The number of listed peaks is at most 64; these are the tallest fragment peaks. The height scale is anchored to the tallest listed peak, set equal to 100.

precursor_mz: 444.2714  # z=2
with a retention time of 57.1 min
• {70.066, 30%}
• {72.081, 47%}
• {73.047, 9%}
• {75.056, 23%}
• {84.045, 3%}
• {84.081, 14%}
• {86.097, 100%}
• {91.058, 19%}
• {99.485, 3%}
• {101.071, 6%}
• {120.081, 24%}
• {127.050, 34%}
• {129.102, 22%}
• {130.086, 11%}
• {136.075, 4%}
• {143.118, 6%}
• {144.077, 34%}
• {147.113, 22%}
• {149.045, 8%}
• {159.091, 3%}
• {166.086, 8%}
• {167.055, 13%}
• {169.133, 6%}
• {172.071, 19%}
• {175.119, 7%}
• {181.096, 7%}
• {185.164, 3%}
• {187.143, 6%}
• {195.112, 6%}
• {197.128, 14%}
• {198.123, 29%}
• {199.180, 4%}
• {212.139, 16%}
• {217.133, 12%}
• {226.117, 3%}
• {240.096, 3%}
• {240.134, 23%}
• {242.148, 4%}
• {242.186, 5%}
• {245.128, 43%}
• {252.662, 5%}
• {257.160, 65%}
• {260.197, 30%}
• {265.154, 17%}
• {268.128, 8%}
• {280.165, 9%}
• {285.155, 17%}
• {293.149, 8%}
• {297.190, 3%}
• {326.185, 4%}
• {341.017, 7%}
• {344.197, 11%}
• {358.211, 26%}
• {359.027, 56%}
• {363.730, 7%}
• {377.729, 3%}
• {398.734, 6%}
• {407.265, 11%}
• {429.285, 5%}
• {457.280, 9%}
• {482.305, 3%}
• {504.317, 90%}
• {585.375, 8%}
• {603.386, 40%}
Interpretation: (cam)-NIVPFLK
Estimated probability: 85%
Other contenders: anything else [15%]
Modifications: carbamidomethylation on the N-terminus; Chemical formula: C43H70N10O10; Calculated mass: 886.5276 Da; Bond coverage: 6 of 6; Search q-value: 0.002; Source protein: fructose-bisphosphate aldolase (fba1, Q5QD42); Location: 106-112; Taxon: Phaeodactylum tricornutum; Neutral mass: 886.528 Da
What each peak is:
• {70.066, 30%} "imm. P"
• {72.081, 47%} "imm. V"
• {73.047, 9%} "n/a"
• {75.056, 23%} "n/a"
• {84.045, 3%} "n/a"
• {84.081, 14%} "imm. K-NH3"
• {86.097, 100%} "imm. L/I"
• {91.058, 19%} "n/a"
• {99.485, 3%} "n/a"
• {101.071, 6%} "n/a"
• {120.081, 24%} "imm. F"
• {127.050, 34%} "n/a"
• {129.102, 22%} "y1-H2O"
• {130.086, 11%} "y1-NH3"
• {136.075, 4%} "n/a"
• {143.118, 6%} "n/a"
• {144.077, 34%} "a1"
• {147.113, 22%} "y1"
• {149.045, 8%} "n/a"
• {159.091, 3%} "n/a"
• {166.086, 8%} "n/a"
• {167.055, 13%} "n/a"
• {169.133, 6%} "int VP-CO"
• {172.071, 19%} "b1"
• {175.119, 7%} "n/a"
• {181.096, 7%} "n/a"
• {185.164, 3%} "n/a"
• {187.143, 6%} "n/a"
• {195.112, 6%} "n/a"
• {197.128, 14%} "int VP"
• {198.123, 29%} "n/a"
• {199.180, 4%} "n/a"
• {212.139, 16%} "n/a"
• {217.133, 12%} "int PF-CO"
• {226.117, 3%} "n/a"
• {240.096, 3%} "n/a"
• {240.134, 23%} "n/a"
• {242.148, 4%} "n/a"
• {242.186, 5%} "y2-H2O"
• {245.128, 43%} "int PF"
• {252.662, 5%} "y4++"
• {257.160, 65%} "a2"
• {260.197, 30%} "y2"
• {265.154, 17%} "n/a"
• {268.128, 8%} "b2-NH3"
• {280.165, 9%} "n/a"
• {285.155, 17%} "b2"
• {293.149, 8%} "n/a"
• {297.190, 3%} "n/a"
• {326.185, 4%} "n/a"
• {341.017, 7%} "n/a"
• {344.197, 11%} "int VPF"
• {358.211, 26%} "int PFL"
• {359.027, 56%} "n/a"
• {363.730, 7%} "n/a"
• {377.729, 3%} "n/a"
• {398.734, 6%} "n/a"
• {407.265, 11%} "y3"
• {429.285, 5%} "n/a"
• {457.280, 9%} "int IVPF"
• {482.305, 3%} "n/a"
• {504.317, 90%} "y4"
• {585.375, 8%} "n/a"
• {603.386, 40%} "y5"

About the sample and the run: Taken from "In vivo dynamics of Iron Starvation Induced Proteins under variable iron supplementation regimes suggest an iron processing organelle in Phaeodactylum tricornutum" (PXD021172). The biological source of the sample is Phaeodactylum tricornutum. Sample details: material: cells. The protease here was trypsin. Spectra were acquired on Q Exactive Plus.